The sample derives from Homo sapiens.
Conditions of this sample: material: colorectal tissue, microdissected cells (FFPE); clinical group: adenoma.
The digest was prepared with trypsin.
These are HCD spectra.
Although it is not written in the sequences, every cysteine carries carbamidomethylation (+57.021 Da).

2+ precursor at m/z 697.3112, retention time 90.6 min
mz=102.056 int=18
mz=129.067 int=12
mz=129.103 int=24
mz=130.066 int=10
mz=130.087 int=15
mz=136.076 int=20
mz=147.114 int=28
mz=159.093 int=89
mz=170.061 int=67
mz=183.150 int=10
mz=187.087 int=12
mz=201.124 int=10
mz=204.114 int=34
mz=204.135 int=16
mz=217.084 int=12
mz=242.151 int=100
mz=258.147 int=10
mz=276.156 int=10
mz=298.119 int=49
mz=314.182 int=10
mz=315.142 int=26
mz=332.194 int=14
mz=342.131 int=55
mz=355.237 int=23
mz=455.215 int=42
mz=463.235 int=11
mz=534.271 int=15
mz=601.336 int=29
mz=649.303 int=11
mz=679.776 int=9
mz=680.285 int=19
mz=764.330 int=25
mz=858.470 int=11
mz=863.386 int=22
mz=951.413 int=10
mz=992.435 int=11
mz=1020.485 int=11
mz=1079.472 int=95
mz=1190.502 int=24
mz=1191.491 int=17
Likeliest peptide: WQSEVDDAMQGK [99%]
Modifications: none | Calculated monoisotopic mass: 1392.5980 Da | Bond coverage: 10 of 11 | Source protein: Probable E3 ubiquitin-protein ligase HECTD4 (HECTD4, Q9Y4D8) | Residues: 968-979 | Taxon: Homo sapiens | Measured neutral mass: 1392.608 Da
Explained peaks: imm. E = 102.056 | y1-H2O = 129.103 | y1-NH3 = 130.087 | y1 = 147.114 | imm. W = 159.093 | y2 = 204.135 | internal-SE = 217.084 | b2-NH3 = 298.119 | y3-H2O = 314.182 | b2 = 315.142 | y3 = 332.194 | y4 = 463.235 | y5 = 534.271 | y6 = 649.303 | y7 = 764.330 | y8 = 863.386 | y9 = 992.435 | y10 = 1079.472 | b10 = 1190.502